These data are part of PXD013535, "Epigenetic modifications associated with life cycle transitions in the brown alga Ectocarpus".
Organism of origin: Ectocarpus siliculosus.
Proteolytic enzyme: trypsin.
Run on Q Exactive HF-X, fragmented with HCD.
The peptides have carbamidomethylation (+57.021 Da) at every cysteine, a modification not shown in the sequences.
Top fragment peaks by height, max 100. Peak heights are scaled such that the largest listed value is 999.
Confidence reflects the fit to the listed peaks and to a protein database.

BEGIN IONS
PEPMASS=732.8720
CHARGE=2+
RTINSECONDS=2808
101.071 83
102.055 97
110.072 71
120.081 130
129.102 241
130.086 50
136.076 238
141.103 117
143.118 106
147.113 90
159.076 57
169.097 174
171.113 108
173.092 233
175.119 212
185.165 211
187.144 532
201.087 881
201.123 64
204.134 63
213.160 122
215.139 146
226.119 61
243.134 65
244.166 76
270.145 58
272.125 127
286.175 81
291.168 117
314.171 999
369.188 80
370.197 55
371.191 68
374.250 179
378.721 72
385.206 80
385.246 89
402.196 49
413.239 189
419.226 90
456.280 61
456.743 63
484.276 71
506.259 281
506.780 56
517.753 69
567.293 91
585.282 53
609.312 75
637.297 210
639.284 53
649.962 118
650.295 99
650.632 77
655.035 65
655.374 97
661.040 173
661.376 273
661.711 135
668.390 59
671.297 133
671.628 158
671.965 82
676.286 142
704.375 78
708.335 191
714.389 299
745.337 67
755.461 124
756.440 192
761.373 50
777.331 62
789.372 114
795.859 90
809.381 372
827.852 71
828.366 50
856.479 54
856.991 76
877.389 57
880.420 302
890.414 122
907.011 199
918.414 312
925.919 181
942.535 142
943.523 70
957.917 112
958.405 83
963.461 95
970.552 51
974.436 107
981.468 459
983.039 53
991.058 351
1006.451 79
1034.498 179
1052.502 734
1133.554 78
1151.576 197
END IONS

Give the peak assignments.
101.07  Q immonium
102.06  E immonium
129.10  y1-H2O
130.09  y1-NH3
143.12  VA-CO internal
147.11  y1
171.11  VA internal
173.09  a2
185.17  LV-CO internal
201.09  b2
204.13  y2
213.16  LV internal
215.14  EL-CO internal
243.13  EL internal
286.18  a3
291.17  y3
314.17  b3
385.25  a4
402.20  y4-NH3
413.24  b4
419.23  y4
456.28  a5
484.28  b5
506.26  y5
517.75  y11-H2O²⁺
637.30  y6
708.34  y7
809.38  y8
880.42  y9
963.46  y10-H2O
981.47  y10
1034.50  y11-H2O
1052.50  y11
1133.55  y12-H2O
1151.58  y12

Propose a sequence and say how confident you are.
AELVATATAMSQSGK [near certain]

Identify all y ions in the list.
y1, y2, y3, y4, y5, y6, y7, y8, y9, y10, y11 and y12.